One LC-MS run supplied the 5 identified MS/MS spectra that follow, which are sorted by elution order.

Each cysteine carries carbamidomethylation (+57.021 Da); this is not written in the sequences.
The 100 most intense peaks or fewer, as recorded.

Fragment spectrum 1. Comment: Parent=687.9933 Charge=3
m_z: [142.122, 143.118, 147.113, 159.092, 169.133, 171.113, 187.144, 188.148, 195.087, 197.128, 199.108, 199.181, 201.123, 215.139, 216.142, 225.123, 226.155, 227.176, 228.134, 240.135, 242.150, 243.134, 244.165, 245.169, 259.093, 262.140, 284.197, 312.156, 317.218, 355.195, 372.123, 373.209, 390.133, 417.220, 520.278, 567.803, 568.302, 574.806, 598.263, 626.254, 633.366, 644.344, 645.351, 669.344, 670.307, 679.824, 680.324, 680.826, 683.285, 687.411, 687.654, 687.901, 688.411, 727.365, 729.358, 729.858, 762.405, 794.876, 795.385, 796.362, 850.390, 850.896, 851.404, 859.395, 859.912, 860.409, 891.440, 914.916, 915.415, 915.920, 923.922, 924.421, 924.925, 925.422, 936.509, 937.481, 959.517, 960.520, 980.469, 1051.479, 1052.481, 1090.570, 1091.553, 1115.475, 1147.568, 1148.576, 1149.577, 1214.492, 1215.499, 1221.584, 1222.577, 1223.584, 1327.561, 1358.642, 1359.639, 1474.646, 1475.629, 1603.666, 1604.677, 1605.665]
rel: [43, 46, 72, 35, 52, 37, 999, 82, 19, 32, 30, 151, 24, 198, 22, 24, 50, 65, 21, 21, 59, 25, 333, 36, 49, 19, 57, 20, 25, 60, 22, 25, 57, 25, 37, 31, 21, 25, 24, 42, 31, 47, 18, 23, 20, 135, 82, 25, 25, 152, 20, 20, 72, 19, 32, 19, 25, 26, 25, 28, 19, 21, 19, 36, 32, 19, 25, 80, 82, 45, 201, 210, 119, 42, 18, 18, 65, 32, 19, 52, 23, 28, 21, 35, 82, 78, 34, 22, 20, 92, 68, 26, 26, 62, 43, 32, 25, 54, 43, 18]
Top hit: TIEEMVHGICEELFEPK selected as M+1 (99%)
Order not shown by the fragments: G8-I9
Fragment matches: 143.118: int(GI-CO); 147.113: y1; 171.113: int(GI); 187.144: a2; 188.148: a2 13C; 195.087: int(HG); 197.128: b2-H2O; 215.139: b2; 216.142: b2 13C; 225.123: int(IE-H2O); 226.155: y2-H2O; 243.134: int(IE); 244.165: y2; 245.169: y2 13C; 259.093: int(EE); 355.195: y3-H2O; 372.123: int(EEM-H2O); 373.209: y3; 390.133: int(EEM); 520.278: y4; 633.366: y5; 679.824: y11^2; 680.324: y11^2 13C; 680.826: y11^2 13C2; 729.358: y12^2; 729.858: y12^2 13C; 762.405: y6; 794.876: y13^2; 795.385: y13^2 13C; 850.390: y14-H2O^2; 850.896: y14-H2O^2 13C; 851.404: y14-H2O^2 13C2; 859.395: y14^2; 891.440: y7; 914.916: y15-H2O^2; 915.415: y15-H2O^2 13C; 915.920: y15-H2O^2 13C2; 923.922: y15^2; 924.421: y15^2 13C; 924.925: y15^2 13C2; 925.422: y15^2 13C3; 980.469: y16^2; 1051.479: y8; 1052.481: y8 13C; 1221.584: y10; 1222.577: y10 13C; 1223.584: y10 13C2; 1358.642: y11; 1359.639: y11 13C

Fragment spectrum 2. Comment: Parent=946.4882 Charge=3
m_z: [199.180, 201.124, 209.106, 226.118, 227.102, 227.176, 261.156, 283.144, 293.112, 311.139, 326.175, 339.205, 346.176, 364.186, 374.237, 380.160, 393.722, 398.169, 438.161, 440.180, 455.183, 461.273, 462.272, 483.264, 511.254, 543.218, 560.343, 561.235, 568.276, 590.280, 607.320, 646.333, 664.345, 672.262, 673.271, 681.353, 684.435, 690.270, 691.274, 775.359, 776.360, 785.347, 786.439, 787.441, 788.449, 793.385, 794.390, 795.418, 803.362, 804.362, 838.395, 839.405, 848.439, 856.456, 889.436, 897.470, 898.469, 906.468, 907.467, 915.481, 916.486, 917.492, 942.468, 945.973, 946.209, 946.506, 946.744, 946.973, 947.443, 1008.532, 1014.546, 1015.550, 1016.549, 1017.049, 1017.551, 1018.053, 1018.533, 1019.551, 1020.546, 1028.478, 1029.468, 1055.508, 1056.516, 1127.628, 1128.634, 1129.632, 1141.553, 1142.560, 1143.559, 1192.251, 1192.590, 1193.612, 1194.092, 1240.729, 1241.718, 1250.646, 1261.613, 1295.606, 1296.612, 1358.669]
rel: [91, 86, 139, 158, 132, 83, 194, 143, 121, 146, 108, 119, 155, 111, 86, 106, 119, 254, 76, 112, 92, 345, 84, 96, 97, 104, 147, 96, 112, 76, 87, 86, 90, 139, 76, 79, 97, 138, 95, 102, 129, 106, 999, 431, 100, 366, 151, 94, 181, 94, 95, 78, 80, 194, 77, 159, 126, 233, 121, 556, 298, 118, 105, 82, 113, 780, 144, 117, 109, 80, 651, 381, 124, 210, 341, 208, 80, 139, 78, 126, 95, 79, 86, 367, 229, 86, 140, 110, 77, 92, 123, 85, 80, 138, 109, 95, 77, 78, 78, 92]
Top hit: ISYFYEPGALGPNGELLVEPEVSLNK selected as M+2 (85%); else ISYFYEPGALGPN[Deamidated]GELLVEPEVSLNK selected as M+1 (10%)
Order not shown by the fragments: I1-S2, Y5-E6, P7-A9, G11-E15, P20-E21, N25-K26
Fragment matches for the leading candidate: 199.180: int(LL-CO); 201.124: b2; 226.118: int(PGA); 227.102: int(EP); 227.176: int(LL); 261.156: y2; 283.144: int(YF-CO); 293.112: int(YE); 311.139: int(YF); 339.205: int(PGAL); 346.176: b3-H2O; 364.186: b3; 374.237: y3; 380.160: int(SYF-H2O); 393.722: y7^2; 398.169: int(SYF); 440.180: int(FYE); 461.273: y4; 462.272: y4 13C; 483.264: a4; 511.254: b4; 560.343: y5; 561.235: int(SYFY); 785.347: b6-H2O; 786.439: y7; 787.441: y7 13C; 788.449: y7 13C2; 803.362: b6; 804.362: b6 13C; 897.470: y8-H2O; 898.469: y8-H2O 13C; 915.481: y8; 916.486: y8 13C; 917.492: y8 13C2; 1008.532: y20-NH3^2; 1014.546: y9; 1015.550: y9 13C; 1016.549: y9 13C2; 1017.049: y20^2; 1017.551: y20^2 13C; 1018.053: y20^2 13C2; 1028.478: b9; 1127.628: y10; 1128.634: y10 13C; 1129.632: y10 13C2; 1141.553: b10; 1142.560: b10 13C; 1143.559: b10 13C2; 1240.729: y11

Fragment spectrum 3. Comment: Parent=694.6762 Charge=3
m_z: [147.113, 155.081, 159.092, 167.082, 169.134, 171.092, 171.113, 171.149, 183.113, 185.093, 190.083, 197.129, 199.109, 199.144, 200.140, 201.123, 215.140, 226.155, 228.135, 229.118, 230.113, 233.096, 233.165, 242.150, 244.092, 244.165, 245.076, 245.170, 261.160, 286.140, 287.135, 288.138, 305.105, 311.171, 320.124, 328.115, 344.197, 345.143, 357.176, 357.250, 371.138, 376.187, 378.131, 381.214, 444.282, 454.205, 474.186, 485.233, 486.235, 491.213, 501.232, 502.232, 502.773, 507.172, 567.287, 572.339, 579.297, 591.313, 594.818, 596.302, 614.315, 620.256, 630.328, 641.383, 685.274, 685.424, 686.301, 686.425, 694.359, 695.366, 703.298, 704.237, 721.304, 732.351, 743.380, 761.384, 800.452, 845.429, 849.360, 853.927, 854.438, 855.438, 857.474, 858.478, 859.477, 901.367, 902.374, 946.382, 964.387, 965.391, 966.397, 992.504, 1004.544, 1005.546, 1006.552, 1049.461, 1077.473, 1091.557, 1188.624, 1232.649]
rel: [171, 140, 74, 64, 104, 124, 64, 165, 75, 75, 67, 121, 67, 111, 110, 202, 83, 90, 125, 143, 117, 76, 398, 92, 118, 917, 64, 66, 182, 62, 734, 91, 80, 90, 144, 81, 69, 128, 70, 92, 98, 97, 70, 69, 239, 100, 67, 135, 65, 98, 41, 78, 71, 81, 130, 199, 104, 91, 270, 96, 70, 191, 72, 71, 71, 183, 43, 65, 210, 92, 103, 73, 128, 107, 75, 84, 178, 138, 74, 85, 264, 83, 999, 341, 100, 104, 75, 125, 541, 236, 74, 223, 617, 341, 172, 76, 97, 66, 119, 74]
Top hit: LFDDETQDLFGDLQSLPK selected as M+1 (99%)
Order not shown by the fragments: L1-F2
Fragment matches: 147.113: y1; 183.113: int(SL-H2O); 201.123: int(SL); 226.155: y2-H2O; 229.118: int(DL); 230.113: int(TQ); 233.165: a2; 242.150: int(LQ); 244.092: int(QD); 244.165: y2; 245.076: int(DE); 245.170: y2 13C; 261.160: b2; 286.140: int(GDL); 320.124: int(FGD); 357.176: int(QDL); 357.250: y3; 376.187: b3; 378.131: int(FDD); 444.282: y4; 474.186: int(DETQ); 491.213: b4; 502.773: y9^2; 507.172: int(FDDE); 572.339: y5; 620.256: b5; 685.424: y6; 686.425: y6 13C; 703.298: b6-H2O; 721.304: b6; 800.452: y7; 849.360: b7; 857.474: y8; 858.478: y8 13C; 859.477: y8 13C2; 946.382: b8-H2O; 964.387: b8; 965.391: b8 13C; 966.397: b8 13C2; 1004.544: y9; 1005.546: y9 13C; 1006.552: y9 13C2; 1077.473: b9; 1232.649: y11

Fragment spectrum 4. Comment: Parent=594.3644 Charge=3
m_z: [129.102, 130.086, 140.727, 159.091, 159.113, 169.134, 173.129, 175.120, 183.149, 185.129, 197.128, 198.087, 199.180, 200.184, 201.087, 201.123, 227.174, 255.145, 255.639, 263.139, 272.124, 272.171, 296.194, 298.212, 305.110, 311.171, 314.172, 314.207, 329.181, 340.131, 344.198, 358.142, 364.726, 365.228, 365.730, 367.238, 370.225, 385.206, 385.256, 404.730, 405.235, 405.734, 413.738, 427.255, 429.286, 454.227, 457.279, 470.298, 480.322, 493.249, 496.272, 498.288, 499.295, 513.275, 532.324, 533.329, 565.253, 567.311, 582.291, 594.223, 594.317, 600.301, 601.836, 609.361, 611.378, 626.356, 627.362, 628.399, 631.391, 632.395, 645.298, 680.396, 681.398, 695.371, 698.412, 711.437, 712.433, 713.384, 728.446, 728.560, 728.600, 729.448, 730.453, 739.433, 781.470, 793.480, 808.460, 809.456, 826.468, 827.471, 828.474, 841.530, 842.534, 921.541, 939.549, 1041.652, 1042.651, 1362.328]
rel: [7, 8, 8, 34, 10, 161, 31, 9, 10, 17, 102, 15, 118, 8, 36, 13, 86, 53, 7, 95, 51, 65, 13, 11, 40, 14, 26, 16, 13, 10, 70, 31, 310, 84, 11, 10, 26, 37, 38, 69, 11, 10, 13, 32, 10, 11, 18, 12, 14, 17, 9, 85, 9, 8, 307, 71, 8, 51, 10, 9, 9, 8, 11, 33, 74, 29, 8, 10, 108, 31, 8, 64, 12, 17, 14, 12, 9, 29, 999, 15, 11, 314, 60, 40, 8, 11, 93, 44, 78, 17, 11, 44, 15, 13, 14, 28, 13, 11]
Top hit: LLAEALQSLIPVFIPR selected as M+1 (99%)
Order not shown by the fragments: none
Fragment matches: 169.134: int(PV-CO); 173.129: int(SL-CO); 175.120: y1; 185.129: int(LA); 197.128: int(PV); 199.180: a2; 200.184: a2 13C; 201.087: int(AE); 201.123: int(SL); 227.174: b2; 255.145: y2-NH3; 272.124: int(AEA); 272.171: y2; 296.194: int(SLI-H2O); 298.212: b3; 311.171: int(LQS-H2O); 314.172: int(LAE); 314.207: int(SLI); 329.181: int(LQS); 344.198: int(PVF); 364.726: y6^2; 365.228: y6^2 13C; 365.730: y6^2 13C2; 385.206: int(LAEA); 385.256: y3; 427.255: b4; 457.279: int(IPVF); 470.298: a5; 498.288: b5; 499.295: b5 13C; 532.324: y4; 533.329: y4 13C; 611.378: b6; 631.391: y5; 632.395: y5 13C; 711.437: a7; 728.446: y6; 729.448: y6 13C; 730.453: y6 13C2; 739.433: b7; 808.460: b8-H2O; 809.456: b8-H2O 13C; 826.468: b8; 827.471: b8 13C; 828.474: b8 13C2; 841.530: y7; 842.534: y7 13C; 921.541: b9-H2O; 939.549: b9; 1041.652: y9; 1042.651: y9 13C

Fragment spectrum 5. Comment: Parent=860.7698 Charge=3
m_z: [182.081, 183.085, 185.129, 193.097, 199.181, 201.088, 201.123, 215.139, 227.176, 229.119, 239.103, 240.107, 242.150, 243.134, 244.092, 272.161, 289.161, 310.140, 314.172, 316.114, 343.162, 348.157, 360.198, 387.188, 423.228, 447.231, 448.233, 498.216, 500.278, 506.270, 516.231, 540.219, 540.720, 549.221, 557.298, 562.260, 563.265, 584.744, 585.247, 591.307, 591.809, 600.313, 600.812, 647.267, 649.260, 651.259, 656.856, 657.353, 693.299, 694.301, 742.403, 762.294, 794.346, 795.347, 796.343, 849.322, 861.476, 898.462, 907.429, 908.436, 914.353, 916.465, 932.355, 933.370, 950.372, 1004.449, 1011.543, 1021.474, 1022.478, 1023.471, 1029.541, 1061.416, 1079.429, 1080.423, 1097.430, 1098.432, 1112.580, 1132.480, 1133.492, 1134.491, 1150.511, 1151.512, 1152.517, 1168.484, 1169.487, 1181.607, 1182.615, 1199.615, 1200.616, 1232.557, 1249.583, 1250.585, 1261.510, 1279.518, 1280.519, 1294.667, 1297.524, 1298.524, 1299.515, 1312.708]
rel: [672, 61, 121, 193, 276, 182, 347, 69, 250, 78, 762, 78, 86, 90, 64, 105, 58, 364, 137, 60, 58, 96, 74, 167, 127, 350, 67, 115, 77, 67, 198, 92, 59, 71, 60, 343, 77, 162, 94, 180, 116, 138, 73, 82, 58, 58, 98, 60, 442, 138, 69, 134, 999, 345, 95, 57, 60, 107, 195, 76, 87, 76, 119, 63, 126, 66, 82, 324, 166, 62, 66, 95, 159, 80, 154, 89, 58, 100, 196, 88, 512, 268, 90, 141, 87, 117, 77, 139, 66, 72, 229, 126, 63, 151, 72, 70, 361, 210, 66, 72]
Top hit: ILTGDLESSLTSLVENLTMDSANR selected as M+1 (99%)
Order not shown by the fragments: T3-D5, L6-E7, T11-L13, N23-R24
Fragment matches: 199.181: a2; 201.123: int(SL); 215.139: int(LT); 227.176: b2; 229.119: int(DL); 243.134: int(LE); 244.092: int(EN); 272.161: int(LTG); 289.161: y2; 343.162: int(VEN); 360.198: y3; 387.188: int(LTGD); 447.231: y4; 448.233: y4 13C; 500.278: b5; 562.260: y5; 563.265: y5 13C; 693.299: y6; 694.301: y6 13C; 742.403: b7; 794.346: y7; 795.347: y7 13C; 796.343: y7 13C2; 898.462: b9-H2O; 907.429: y8; 908.436: y8 13C; 916.465: b9; 1004.449: y9-NH3; 1011.543: b10-H2O; 1021.474: y9; 1022.478: y9 13C; 1029.541: b10; 1112.580: b11-H2O; 1133.492: y10-NH3; 1134.491: y10-NH3 13C; 1150.511: y10; 1151.512: y10 13C; 1152.517: y10 13C2; 1199.615: b12-H2O; 1200.616: b12-H2O 13C; 1232.557: y11-NH3; 1249.583: y11; 1250.585: y11 13C; 1312.708: b13-H2O

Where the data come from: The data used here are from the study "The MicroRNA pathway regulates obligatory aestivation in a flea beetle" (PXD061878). The biological source of the sample is Psylliodes chrysocephalus. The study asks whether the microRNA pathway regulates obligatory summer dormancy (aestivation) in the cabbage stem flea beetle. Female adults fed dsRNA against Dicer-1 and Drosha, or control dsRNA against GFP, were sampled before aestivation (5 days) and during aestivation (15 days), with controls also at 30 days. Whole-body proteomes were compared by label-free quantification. Sample conditions: material: whole body, adult females (pool of 4). Proteolysis was carried out with trypsin. Acquired on Q Exactive with HCD.